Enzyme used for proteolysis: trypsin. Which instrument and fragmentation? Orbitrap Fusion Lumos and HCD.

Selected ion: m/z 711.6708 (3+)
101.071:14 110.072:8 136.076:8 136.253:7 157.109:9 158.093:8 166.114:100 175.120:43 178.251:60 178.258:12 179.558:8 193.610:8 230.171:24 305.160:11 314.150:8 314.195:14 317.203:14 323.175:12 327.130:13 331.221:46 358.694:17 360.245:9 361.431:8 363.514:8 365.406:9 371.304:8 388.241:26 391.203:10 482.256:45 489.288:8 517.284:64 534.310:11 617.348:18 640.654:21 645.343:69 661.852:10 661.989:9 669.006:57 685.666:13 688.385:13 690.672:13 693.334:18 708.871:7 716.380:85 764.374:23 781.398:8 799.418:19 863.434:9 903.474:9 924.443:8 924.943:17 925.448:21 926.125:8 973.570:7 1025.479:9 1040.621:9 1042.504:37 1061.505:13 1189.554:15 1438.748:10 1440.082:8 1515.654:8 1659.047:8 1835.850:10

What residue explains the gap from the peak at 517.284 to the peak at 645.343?
Gap 128.059: glutamine (Q), residue mass 128.059.

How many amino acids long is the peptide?
A total of 16 residues.

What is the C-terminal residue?
R, that is, arginine.

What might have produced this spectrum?
[TMT6plex]-SAEQAM[Oxidation]QDM[Oxidation]VATYDRR, probability 99%

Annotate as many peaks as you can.
y2^2 (166.114), b5 (716.380), b4 (645.343), b3 (517.284), y2 (331.221), y1 (175.120), b8-CH4SO (1042.504), b2 (388.241), whole tag (230.171), y6-NH3 (764.374), b6-CH4SO (799.418), a4 (617.348), y5-NH3 (693.334), y2-NH3 (314.195), b1 (317.203), immonium Q (101.071), a5 (688.385), y4^2 (305.160), y6^2 (391.203), y7-NH3 (863.434), a2 (360.245), y1-H2O (157.109), immonium Y (136.076), a3 (489.288), y6 (781.398), y1-NH3 (158.093)

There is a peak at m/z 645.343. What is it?
That's b4 at m/z 645.343, in other words the first 4 residues (SAEQ), charge 1+.

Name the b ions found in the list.
b1, b2, b3, b4 and b5.

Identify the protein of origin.
Aminotransferase (Dhaf_2403, B8FTJ7), residues 281 to 296.

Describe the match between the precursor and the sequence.
Using the theoretical m/z of 711.6683, one obtains an error of +3.6 ppm.